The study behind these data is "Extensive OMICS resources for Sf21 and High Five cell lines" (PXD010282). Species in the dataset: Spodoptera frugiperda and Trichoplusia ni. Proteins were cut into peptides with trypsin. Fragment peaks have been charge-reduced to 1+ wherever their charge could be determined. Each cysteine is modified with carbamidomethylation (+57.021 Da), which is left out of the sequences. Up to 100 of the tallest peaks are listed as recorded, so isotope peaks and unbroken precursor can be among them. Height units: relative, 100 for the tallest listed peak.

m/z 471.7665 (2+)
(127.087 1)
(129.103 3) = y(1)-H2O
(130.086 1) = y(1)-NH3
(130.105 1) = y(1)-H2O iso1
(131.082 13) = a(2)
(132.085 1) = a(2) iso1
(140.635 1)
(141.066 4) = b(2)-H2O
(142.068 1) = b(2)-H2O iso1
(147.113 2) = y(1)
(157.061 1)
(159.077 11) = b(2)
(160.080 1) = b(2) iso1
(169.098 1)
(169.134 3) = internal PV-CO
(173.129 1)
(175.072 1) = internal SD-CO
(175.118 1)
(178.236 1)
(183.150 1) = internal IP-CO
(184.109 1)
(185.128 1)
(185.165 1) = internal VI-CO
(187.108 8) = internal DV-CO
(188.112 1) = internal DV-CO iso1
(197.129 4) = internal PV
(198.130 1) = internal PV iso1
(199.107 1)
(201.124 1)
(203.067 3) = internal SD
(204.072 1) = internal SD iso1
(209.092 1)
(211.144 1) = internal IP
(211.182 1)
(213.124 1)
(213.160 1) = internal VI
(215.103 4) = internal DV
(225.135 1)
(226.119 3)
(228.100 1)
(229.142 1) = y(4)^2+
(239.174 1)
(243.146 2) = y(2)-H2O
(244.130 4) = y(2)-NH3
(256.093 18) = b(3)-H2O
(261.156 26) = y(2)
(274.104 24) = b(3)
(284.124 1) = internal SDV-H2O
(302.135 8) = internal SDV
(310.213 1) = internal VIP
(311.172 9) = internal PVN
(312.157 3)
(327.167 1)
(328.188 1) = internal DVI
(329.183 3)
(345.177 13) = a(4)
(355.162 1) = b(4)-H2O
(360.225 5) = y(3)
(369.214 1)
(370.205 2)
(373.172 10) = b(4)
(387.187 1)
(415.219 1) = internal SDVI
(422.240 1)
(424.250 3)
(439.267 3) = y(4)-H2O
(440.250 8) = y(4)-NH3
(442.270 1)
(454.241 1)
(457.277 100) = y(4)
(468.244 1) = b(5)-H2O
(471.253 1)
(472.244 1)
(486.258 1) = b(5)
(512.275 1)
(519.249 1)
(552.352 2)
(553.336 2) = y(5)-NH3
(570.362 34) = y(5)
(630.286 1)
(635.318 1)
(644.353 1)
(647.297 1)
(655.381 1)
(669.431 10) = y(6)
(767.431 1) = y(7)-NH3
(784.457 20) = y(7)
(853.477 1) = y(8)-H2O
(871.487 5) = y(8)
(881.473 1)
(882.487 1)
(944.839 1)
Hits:
- ASDVIPVNK, 99%
Mods: none
Precursor error: +0.3 ppm
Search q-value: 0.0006
Source protein: Uncharacterized protein C05D11.1-like (LOC113501061, A0A7E5WAX2)
Protein positions: 12-20
Taxon: Trichoplusia ni
Observed mass: 941.518 Da
Residues the ladder does not order: none